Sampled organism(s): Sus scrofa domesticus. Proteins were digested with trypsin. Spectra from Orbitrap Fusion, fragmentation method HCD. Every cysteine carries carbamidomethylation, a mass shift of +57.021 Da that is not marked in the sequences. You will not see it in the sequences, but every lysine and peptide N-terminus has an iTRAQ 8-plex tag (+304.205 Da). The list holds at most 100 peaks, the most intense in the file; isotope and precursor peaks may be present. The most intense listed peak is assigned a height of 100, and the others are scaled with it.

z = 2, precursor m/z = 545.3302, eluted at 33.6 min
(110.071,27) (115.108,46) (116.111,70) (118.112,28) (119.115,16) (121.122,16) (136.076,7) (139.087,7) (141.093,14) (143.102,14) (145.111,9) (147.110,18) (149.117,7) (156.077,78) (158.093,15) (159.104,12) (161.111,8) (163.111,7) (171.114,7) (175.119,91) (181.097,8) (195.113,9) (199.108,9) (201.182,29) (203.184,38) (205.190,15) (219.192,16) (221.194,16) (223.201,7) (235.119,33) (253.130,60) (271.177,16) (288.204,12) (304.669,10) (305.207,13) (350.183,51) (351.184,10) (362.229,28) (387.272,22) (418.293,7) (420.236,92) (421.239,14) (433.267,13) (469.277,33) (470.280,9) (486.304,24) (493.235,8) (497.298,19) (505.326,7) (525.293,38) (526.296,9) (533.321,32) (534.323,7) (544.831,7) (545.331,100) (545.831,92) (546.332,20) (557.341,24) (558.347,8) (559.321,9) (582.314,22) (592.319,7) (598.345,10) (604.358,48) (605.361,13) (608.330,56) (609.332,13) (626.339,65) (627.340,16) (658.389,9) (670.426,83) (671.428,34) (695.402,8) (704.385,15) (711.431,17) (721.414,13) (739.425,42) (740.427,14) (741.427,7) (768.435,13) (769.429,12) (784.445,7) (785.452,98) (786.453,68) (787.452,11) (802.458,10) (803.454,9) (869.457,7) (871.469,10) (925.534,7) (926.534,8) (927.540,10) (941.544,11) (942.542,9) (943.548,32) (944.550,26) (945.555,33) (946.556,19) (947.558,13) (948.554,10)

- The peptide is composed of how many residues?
  The peptide has 7 residues.

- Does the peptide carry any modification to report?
  None.

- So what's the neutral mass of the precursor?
  1088.646 Da, where the mass equals 2 times (m/z − 1.00728).

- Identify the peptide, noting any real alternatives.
  DIAPTLR
ID confidence: strong

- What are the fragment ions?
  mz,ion
115.108,reporter ion
116.111,reporter ion
118.112,reporter ion
119.115,reporter ion
121.122,reporter ion
158.093,y1-NH3
175.119,y1
271.177,y2-NH3
288.204,y2
420.236,b1
421.239,b1 isotope
469.277,y4-NH3
470.280,y4-NH3 isotope
486.304,y4
505.326,a2
533.321,b2
534.323,b2 isotope
545.331,precursor++
545.831,precursor++ isotope
546.332,precursor++ 2nd isotope
557.341,y5
558.347,y5 isotope
604.358,b3
605.361,b3 isotope
670.426,y6
671.428,y6 isotope
784.445,b5-H2O
802.458,b5

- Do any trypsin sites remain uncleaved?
  Count: 0.

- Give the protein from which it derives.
  Haptoglobin (HP, Q8SPS7), residues 157 to 163; number of other genes with the same peptide: 4.

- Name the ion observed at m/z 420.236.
  mz=420.236; ion=b1; description=the first residue (D), charge 1+